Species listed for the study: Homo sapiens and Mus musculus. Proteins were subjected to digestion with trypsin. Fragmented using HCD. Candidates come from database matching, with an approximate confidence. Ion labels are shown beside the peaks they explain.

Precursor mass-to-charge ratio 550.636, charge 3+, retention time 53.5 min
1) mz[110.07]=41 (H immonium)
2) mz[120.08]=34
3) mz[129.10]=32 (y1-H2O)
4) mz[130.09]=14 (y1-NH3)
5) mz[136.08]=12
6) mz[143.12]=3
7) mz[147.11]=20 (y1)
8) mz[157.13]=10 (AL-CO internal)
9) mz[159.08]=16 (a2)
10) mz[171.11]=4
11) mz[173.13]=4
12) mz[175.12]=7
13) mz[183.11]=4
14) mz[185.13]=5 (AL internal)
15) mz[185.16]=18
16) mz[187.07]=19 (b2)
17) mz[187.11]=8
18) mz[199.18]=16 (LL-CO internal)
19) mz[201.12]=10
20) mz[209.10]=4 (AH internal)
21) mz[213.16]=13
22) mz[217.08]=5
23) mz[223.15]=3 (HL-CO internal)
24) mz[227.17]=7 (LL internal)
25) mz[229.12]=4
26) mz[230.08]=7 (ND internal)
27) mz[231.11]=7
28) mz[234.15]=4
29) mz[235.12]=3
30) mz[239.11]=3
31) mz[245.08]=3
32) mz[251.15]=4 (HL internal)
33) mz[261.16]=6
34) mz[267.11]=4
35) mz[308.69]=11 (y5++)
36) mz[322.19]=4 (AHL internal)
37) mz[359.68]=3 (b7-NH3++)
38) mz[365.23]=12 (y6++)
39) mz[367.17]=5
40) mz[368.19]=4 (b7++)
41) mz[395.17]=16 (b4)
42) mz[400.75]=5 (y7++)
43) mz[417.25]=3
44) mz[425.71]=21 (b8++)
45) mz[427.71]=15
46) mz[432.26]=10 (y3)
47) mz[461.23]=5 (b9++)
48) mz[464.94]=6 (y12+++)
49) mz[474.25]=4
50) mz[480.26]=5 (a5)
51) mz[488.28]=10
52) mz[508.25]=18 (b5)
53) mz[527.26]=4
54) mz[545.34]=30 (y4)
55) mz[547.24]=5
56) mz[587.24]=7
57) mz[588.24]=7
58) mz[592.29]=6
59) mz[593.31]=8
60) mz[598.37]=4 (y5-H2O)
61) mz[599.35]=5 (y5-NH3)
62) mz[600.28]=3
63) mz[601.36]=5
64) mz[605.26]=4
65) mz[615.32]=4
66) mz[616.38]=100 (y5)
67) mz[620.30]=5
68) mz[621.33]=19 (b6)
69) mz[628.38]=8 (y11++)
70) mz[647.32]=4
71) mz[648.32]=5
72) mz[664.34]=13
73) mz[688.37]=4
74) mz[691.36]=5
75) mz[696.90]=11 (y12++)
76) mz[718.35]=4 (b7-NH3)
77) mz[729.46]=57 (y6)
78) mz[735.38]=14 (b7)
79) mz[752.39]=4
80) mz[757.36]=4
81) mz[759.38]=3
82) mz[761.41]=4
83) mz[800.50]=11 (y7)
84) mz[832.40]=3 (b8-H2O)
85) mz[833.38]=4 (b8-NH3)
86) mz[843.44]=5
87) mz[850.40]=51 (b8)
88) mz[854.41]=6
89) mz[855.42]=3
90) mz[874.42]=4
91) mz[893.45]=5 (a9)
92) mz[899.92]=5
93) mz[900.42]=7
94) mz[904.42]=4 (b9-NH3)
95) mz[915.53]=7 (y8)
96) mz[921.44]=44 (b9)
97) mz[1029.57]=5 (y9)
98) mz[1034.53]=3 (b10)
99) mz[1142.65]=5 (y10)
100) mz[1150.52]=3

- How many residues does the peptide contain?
  It contains 15 residues.

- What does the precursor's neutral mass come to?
  With 1.00728 as the proton mass, (m/z − 1.00728) × 3 = 1648.886 Da.

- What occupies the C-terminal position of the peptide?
  Lysine, K.

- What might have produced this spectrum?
  - DAAHLLNDALAIREK, probability 0.99